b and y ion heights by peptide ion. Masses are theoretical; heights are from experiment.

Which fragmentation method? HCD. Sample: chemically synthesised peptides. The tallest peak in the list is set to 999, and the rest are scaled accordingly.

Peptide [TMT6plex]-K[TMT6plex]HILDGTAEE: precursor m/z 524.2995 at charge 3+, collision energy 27
148.060 / 370 "y(1)"
277.103 / 60 "y(2)"
348.140 / 20 "y(3)"
362.747 / 30 "b(2)++"
419.289 / 60 "b(3)++"
475.831 / 70 "b(4)++"
533.345 / 260 "b(5)++"
561.855 / 120 "b(6)++"
612.379 / 619 "b(7)++"
647.898 / 999 "b(8)++"
712.419 / 819 "b(9)++"

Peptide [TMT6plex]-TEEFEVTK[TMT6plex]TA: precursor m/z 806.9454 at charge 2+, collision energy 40
331.218 / 340 "b(1)"
460.260 / 470 "b(2)"
548.361 / 280 "y(3)"
589.303 / 649 "b(3)"
649.408 / 470 "y(4)"
711.898 / 170 "b(8)++"
736.371 / 340 "b(4)"
748.477 / 250 "y(5)"
762.422 / 40 "b(9)++"
865.414 / 999 "b(5)"
877.519 / 150 "y(6)"
964.482 / 430 "b(6)"
1024.588 / 120 "y(7)"
1065.530 / 160 "b(7)"
1153.630 / 80 "y(8)"
1282.673 / 80 "y(9)"

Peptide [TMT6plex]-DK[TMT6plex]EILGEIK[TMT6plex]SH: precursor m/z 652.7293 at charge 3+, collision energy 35
156.077 / 999 "y(1)"
243.109 / 205 "y(2)"
300.687 / 26 "y(3)++"
345.197 / 230 "b(1)"
351.731 / 51 "b(2)++"
357.229 / 26 "y(4)++"
416.252 / 717 "b(3)++"
450.261 / 51 "y(6)++"
472.794 / 461 "b(4)++"
506.803 / 26 "y(7)++"
529.337 / 307 "b(5)++"
557.847 / 128 "b(6)++"
600.367 / 230 "y(3)"
622.369 / 384 "b(7)++"
678.911 / 102 "b(8)++"
713.451 / 128 "y(4)"
806.495 / 77 "y(10)++"
831.498 / 128 "b(3)"
842.493 / 26 "y(5)"
857.540 / 77 "b(9)++"
899.515 / 307 "y(6)"
944.582 / 51 "b(4)"
1012.599 / 77 "y(7)"
1125.683 / 26 "y(8)"
1243.730 / 51 "b(7)"

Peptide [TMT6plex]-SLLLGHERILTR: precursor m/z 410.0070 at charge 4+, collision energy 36
175.119 / 320 "y(1)"
276.167 / 40 "y(2)"
308.851 / 90 "y(7)+++"
317.202 / 559 "b(1)"
327.858 / 30 "y(8)+++"
329.722 / 90 "y(5)++"
389.251 / 70 "y(3)"
394.243 / 130 "y(6)++"
430.286 / 999 "b(2)"
462.772 / 140 "y(7)++"
491.283 / 859 "y(8)++"
502.335 / 70 "y(4)"
543.370 / 500 "b(3)"
547.825 / 480 "y(9)++"
604.367 / 40 "y(10)++"

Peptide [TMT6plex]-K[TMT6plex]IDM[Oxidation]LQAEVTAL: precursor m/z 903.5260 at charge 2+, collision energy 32
132.102 / 20 "y(1)"
203.139 / 40 "y(2)"
304.187 / 30 "y(3)"
403.255 / 10 "y(4)"
587.428 / 70 "b(1)"
602.362 / 370 "b(6)++"
637.881 / 300 "b(7)++"
700.512 / 30 "b(2)"
702.402 / 999 "b(8)++"
751.936 / 330 "b(9)++"
802.460 / 140 "b(10)++"
815.539 / 120 "b(3)"
837.979 / 40 "b(11)++"
962.575 / 20 "b(4)"
1075.659 / 30 "b(5)"
1203.717 / 30 "b(6)"
1274.754 / 10 "b(7)"
1403.797 / 30 "b(8)"

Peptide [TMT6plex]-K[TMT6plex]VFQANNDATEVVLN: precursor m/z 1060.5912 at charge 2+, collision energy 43
133.061 / 60 "y(1)"
246.145 / 40 "y(2)"
587.428 / 240 "b(1)"
630.877 / 170 "b(7)++"
686.497 / 120 "b(2)"
688.390 / 999 "b(8)++"
723.909 / 230 "b(9)++"
774.433 / 70 "b(10)++"
833.565 / 90 "b(3)"
838.954 / 40 "b(11)++"
961.624 / 110 "b(4)"
1032.661 / 40 "b(5)"
1146.703 / 40 "b(6)"
1260.746 / 20 "b(7)"
1375.773 / 40 "b(8)"

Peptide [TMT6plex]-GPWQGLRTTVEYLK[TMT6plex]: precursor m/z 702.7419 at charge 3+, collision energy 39
287.192 / 269 "b(1)"
376.276 / 999 "y(1)"
489.360 / 423 "y(2)"
512.798 / 154 "b(7)++"
570.324 / 154 "b(3)"
652.423 / 384 "y(3)"
663.380 / 77 "b(10)++"
676.411 / 38 "y(9)++"
698.382 / 230 "b(4)"
704.922 / 77 "y(10)++"
727.901 / 307 "b(11)++"
755.404 / 192 "b(5)"
768.951 / 77 "y(11)++"
781.466 / 307 "y(4)"
809.433 / 154 "b(12)++"
865.975 / 77 "b(13)++"
868.488 / 154 "b(6)"
880.534 / 154 "y(5)"
910.517 / 192 "y(13)++"
981.582 / 115 "y(6)"
1082.630 / 77 "y(7)"
1454.795 / 38 "b(11)"

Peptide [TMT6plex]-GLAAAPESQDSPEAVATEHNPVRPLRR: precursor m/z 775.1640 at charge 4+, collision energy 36
175.119 / 400 "y(1)"
471.313 / 100 "b(3)"
542.350 / 400 "b(4)"
613.387 / 999 "b(5)"
723.408 / 200 "y(12)++"
772.942 / 100 "y(13)++"
808.461 / 200 "y(14)++"
839.482 / 200 "b(7)"
921.508 / 400 "y(16)++"
965.024 / 200 "y(17)++"
1022.538 / 100 "y(18)++"

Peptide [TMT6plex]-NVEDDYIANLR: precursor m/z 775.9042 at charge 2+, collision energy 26
175.119 / 250 "y(1)"
344.213 / 250 "b(1)"
687.351 / 500 "b(4)"
749.430 / 999 "y(6)"
802.378 / 999 "b(5)"
864.457 / 500 "y(7)"
965.441 / 250 "b(6)"
1078.525 / 250 "b(7)"
1108.527 / 250 "y(9)"